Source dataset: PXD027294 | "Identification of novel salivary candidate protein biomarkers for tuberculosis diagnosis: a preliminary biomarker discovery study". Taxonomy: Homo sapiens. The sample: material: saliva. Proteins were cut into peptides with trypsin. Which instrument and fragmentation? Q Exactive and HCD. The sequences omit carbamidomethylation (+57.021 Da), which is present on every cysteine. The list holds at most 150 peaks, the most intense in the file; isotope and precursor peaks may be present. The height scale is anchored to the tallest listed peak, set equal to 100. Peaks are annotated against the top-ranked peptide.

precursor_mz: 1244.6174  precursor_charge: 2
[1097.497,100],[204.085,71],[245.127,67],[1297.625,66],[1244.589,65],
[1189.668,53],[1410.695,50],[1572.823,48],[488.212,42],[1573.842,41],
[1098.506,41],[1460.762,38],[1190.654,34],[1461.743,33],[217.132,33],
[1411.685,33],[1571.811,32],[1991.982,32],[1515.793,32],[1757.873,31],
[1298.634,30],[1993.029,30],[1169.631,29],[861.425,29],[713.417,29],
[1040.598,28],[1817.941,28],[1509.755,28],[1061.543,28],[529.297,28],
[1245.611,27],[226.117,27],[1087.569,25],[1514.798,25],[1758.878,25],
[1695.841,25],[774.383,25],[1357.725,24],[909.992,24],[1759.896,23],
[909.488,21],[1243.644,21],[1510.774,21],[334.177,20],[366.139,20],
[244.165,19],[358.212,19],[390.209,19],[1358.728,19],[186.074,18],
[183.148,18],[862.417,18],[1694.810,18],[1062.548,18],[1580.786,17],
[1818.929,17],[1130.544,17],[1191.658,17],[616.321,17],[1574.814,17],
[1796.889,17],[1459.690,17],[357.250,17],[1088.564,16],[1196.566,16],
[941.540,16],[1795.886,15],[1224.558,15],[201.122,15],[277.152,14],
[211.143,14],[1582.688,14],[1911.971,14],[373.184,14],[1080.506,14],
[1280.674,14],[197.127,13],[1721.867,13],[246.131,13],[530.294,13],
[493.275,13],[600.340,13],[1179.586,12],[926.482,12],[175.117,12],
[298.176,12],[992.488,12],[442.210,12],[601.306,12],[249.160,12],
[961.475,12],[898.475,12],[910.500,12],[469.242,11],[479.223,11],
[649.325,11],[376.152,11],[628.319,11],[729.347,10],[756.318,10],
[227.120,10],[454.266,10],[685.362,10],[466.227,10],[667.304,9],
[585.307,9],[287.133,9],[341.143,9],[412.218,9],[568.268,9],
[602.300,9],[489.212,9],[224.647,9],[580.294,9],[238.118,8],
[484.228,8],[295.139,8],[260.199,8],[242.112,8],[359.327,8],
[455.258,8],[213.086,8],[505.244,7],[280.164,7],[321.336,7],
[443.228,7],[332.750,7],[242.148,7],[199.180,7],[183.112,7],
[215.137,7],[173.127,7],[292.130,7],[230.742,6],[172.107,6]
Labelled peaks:
175.12 → y1
390.21 → y3
505.24 → y4
1097.50 → y9
1196.57 → y10
1297.63 → y11
649.33 → y11^2+
1410.70 → y12
1509.76 → y13
1580.79 → y14
1694.81 → y15
1795.89 → y16
1991.98 → y18
277.15 → b2
334.18 → b3
373.18 → y3-NH3
488.21 → y4-NH3
479.22 → b4-H2O
961.48 → b9-H2O
1061.54 → b10-NH3
249.16 → a2
280.16 → PVT-H2O internal
287.13 → TNA internal
298.18 → PVT internal
412.22 → PVTN internal
489.21 → y4-NH3 M+1
1062.55 → b10-NH3 M+1
1098.51 → y9 M+1
1298.63 → y11 M+1
1796.89 → y16 M+1
Possible identities:
#1 YLGYPVTNAVITVPAYFNDSQR, 0.90
Modifications: none
Precursor mass error: -9.3 ppm
Explained intensity: 26%
Backbone bonds with an ion: 14 of 21
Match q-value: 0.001
Source protein: Heat shock 70 kDa protein 1A (HSPA1A, P0DMV8)
Position in protein: 134-155
Measured neutral mass: 2487.220 Da
Specificity: one end was not made by the enzyme
Residues the ladder does not order: Y1-L2, P5-V6, P14-N18, S20-Q21